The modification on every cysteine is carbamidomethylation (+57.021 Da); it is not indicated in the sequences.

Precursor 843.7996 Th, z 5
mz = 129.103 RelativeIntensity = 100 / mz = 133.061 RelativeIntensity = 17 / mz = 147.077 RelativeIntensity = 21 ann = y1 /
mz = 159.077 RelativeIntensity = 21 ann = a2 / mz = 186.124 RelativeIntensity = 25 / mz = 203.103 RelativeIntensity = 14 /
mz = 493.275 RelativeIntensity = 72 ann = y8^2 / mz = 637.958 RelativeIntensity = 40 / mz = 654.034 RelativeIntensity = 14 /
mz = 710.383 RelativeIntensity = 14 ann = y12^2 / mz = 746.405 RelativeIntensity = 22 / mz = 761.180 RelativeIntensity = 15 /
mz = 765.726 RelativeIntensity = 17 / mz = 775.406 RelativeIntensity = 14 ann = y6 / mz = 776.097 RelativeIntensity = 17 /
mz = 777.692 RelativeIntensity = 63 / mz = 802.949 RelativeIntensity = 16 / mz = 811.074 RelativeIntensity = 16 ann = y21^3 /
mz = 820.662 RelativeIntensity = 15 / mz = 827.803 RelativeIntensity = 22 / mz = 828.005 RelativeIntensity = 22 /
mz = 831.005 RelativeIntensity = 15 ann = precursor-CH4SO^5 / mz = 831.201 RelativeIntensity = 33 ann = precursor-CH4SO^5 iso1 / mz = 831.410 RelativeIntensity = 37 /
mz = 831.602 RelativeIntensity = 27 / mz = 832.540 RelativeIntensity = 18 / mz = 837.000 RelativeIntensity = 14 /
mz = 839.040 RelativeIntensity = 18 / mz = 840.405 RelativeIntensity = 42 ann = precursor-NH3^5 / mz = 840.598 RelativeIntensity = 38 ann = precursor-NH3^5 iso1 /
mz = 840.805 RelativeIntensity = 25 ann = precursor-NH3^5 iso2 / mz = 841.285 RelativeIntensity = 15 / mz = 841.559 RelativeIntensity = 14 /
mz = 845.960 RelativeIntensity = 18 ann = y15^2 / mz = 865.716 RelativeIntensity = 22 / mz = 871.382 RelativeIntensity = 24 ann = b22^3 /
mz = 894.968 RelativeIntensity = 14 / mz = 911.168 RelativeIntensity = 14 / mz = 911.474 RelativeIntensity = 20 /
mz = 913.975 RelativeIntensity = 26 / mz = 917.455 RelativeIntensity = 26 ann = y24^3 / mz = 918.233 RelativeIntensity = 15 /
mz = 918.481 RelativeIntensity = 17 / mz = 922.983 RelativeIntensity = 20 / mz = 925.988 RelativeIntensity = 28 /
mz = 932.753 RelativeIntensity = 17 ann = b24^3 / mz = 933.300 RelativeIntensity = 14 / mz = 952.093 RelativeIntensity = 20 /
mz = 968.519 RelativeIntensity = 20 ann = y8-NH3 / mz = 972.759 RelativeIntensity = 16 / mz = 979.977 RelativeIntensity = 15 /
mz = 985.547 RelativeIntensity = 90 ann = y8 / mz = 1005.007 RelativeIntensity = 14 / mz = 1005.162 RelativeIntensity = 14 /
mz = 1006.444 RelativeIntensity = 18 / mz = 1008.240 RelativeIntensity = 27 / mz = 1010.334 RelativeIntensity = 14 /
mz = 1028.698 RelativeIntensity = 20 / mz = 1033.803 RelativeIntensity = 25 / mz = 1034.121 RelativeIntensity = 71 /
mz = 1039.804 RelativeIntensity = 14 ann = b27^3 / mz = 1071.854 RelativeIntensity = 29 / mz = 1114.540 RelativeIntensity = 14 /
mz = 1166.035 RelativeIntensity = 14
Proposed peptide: DANDM[+15.9949]FRKNEEVYGVHSTYDHSLAGYTLPLQRKDTQ [probable, 90%]
Bonds covered: 9 of 35; Source protein: Ataxin-2-like protein (LOC113495904, A0A7E5VQT9); Location: 178-213; Precursor neutral mass: 4213.962 Da; Order taken from the database: D1-V12, Y13-V15, H16-H21, L23-A24, G25-T27, P29-L30, Q31-T35

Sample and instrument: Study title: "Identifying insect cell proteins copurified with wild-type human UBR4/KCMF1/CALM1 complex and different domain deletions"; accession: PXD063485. Organism: Trichoplusia ni. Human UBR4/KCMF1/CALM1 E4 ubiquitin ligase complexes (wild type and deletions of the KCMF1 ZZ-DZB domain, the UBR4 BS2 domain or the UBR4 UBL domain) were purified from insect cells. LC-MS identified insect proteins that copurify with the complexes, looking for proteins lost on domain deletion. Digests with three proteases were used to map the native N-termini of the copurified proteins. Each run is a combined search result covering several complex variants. Sample details: strain: High Five cells; material: purified recombinant human UBR4/KCMF1/CALM1 complex with copurified insect proteins; extract: HisTrap affinity and size-exclusion purification. Proteins were digested with Asp-N. Which instrument and fragmentation? Orbitrap Exploris 480 and HCD.